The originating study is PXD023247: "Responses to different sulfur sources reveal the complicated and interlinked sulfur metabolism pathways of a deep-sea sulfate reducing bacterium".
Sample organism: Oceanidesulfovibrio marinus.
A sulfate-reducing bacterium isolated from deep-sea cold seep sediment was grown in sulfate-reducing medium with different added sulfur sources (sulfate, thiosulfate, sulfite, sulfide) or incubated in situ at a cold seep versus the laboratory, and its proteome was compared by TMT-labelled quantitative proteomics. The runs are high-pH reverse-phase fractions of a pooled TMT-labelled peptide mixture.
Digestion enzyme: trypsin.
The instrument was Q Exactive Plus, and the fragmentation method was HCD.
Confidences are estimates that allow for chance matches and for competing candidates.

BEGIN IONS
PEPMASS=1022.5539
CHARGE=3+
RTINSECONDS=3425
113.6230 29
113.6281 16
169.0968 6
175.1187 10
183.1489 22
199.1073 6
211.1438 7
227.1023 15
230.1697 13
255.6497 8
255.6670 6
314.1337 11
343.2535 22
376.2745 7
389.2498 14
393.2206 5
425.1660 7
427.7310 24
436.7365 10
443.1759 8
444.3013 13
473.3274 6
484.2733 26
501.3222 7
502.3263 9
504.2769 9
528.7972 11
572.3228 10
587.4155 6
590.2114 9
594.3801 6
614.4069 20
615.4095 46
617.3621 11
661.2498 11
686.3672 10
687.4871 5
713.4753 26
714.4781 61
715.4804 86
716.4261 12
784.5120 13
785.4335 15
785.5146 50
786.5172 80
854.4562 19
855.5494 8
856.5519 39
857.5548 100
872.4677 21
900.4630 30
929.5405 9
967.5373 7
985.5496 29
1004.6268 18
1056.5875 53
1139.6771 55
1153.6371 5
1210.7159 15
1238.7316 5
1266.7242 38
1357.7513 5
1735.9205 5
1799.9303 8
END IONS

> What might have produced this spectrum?
1. (tmt)-LGGDNVSIAPIPESEM(ox)APINVVLDTLR (almost certain)

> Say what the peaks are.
{"175.1187": "y1", "230.1697": "tag ion", "314.1337": "internal-PES", "343.2535": "b1", "389.2498": "y3", "443.1759": "internal-PESE", "504.2769": "y4", "572.3228": "b4", "590.2114": "internal-PESEM(ox)", "617.3621": "y5", "661.2498": "internal-PESEM(ox)A", "686.3672": "b5", "716.4261": "y6", "785.4335": "b6", "854.4562": "b7-H2O", "872.4677": "b7", "900.4630": "y16++", "929.5405": "y8", "967.5373": "b8-H2O", "985.5496": "b8", "1056.5875": "b9", "1139.6771": "y10", "1153.6371": "b10", "1210.7159": "y11", "1238.7316": "a11", "1266.7242": "b11", "1357.7513": "y12", "1735.9205": "y16-CH4SO", "1799.9303": "y16"}

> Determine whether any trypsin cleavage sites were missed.
Zero missed sites.

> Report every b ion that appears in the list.
b1, b4, b5, b6, b7, b8, b9, b10 and b11.

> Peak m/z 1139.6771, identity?
m/z 1139.6771 is identified as y10, representing the last 10 residues (PINVVLDTLR), charge 1+.

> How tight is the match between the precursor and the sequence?
Error in ppm: +2.6 (calculated m/z 1022.5512).